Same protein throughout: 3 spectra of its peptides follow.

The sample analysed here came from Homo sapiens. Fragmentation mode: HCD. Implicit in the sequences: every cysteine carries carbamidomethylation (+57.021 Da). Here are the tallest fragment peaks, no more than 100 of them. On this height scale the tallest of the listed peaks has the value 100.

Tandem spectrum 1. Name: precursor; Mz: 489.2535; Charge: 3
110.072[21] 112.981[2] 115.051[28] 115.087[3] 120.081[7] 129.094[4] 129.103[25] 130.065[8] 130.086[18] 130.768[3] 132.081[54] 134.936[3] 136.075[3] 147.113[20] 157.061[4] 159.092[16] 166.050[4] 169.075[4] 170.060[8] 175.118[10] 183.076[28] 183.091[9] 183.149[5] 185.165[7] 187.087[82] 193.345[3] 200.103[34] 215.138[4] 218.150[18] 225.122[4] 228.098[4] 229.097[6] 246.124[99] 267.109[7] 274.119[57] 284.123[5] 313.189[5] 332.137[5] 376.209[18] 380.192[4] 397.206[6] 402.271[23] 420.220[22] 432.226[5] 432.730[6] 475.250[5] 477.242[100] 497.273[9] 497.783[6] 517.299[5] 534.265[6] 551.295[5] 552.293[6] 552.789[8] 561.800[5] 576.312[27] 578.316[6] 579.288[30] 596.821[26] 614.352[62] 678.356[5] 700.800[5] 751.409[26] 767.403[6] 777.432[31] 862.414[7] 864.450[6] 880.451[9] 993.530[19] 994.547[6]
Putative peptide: SWAQLEHPDALAK [firm, 99%]
Fragment assignments:
* 246.12 = a(2)
* 614.35 = y(6)
* 274.12 = b(2)
* 200.10 = int(AQ)
* 751.41 = y(7)
* 596.82 = y(11)^2
* 129.10 = y(1)-H2O
* 402.27 = y(4)
* 110.07 = imm(H)
* 147.11 = y(1)
* 993.53 = y(9)
* 376.21 = y(7)^2
* 130.09 = y(1)-NH3
* 218.15 = y(2)
* 159.09 = imm(W)
* 497.27 = y(9)^2
* 880.45 = y(8)
* 552.79 = y(10)-NH3^2
* 267.11 = int(EH)
* 397.21 = int(PDAL)
* 552.29 = y(10)-H2O^2
* 517.30 = y(5)
* 284.12 = int(PDA)
* 313.19 = int(AQL)
* 380.19 = int(LEH)

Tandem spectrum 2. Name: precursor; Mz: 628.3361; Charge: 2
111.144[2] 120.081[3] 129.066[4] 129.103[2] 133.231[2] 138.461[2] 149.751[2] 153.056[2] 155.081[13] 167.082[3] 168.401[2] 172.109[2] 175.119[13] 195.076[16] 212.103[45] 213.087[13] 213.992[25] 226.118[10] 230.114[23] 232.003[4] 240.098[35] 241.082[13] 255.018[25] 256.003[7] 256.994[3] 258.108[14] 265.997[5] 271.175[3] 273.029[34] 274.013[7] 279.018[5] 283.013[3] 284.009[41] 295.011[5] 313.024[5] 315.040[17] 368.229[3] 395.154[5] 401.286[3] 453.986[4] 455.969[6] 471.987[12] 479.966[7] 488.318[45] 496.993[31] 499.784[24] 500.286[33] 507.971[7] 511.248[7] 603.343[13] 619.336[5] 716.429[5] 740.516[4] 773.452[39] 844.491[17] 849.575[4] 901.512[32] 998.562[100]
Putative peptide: QEPGAGLDSLIR [firm, 99%]
Fragment assignments:
* 998.56 = y(10)
* 488.32 = y(4)
* 773.45 = y(7)
* 240.10 = b(2)-H2O
* 901.51 = y(9)
* 499.78 = y(10)^2
* 230.11 = a(2)
* 844.49 = y(8)
* 258.11 = b(2)
* 175.12 = y(1)
* 603.34 = y(5)
* 241.08 = b(2)-NH3
* 155.08 = int(PG)
* 226.12 = int(PGA)
* 511.25 = int(PGAGLD)
* 619.34 = prec-H2O^2
* 395.15 = b(4)-NH3
* 716.43 = y(6)
* 129.07 = int(GA)
* 401.29 = y(3)
* 271.18 = y(2)-NH3

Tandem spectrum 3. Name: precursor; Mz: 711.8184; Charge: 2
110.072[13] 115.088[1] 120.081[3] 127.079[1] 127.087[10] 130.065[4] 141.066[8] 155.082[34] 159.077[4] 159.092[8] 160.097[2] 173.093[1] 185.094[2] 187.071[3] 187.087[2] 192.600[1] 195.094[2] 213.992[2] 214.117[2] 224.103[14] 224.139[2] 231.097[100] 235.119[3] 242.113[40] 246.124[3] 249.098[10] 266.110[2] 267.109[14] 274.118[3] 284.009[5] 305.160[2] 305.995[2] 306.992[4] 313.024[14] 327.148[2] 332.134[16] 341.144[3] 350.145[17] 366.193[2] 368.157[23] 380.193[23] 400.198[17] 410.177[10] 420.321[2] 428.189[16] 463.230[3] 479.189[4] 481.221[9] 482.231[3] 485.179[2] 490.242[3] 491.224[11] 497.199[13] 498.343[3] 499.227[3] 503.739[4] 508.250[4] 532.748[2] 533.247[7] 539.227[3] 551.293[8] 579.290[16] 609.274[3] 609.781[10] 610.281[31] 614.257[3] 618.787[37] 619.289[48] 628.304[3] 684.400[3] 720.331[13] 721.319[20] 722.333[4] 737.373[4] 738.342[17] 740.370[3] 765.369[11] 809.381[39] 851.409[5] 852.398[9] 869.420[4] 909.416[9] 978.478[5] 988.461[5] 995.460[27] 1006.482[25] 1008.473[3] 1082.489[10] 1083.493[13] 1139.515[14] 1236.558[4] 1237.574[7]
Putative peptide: ADPGSWAQLEHPD [firm, 99%]
Fragment assignments:
* 231.10 = y(2)
* 619.29 = y(11)^2 iso1
* 242.11 = int(PGS)
* 809.38 = y(7)
* 618.79 = y(11)^2
* 155.08 = int(PG)
* 610.28 = y(5)
* 995.46 = y(8)
* 368.16 = y(3)
* 380.19 = int(LEH)
* 721.32 = y(6)-NH3
* 350.15 = y(3)-H2O
* 738.34 = y(6)
* 1139.52 = y(10)
* 224.10 = int(PGS-H2O)
* 267.11 = int(EH)
* 497.20 = y(4)
* 1083.49 = y(9) iso1
* 110.07 = imm(H)
* 720.33 = y(6)-H2O
* 249.10 = int(EH-H2O)
* 1082.49 = y(9)
* 127.09 = int(PG-CO)
* 609.78 = y(11)-H2O^2
* 909.42 = b(9)-NH3
* 159.09 = imm(W)
* 479.19 = y(4)-H2O
* 508.25 = int(QLEH)
* 159.08 = a(2)
* 1236.56 = y(11)
* 341.14 = b(4)
* 274.12 = int(SW)
* 499.23 = int(PGSWA)
* 235.12 = int(HP)
* 614.26 = b(6)
* 246.12 = int(SW-CO)
* 187.07 = b(2)
* 532.75 = y(9)-H2O^2
* 266.11 = b(3)-H2O
* 160.10 = imm(W) iso1

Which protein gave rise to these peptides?
Integrin beta-1-binding protein 2 (ITGB1BP2, Q9UKP3).

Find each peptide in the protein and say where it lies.
QEPGAGLDSLIR (133-144), ADPGSWAQLEHPD (295-307), SWAQLEHPDALAK (299-311).

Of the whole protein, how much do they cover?
8% of the sequence (29 out of 347 residues).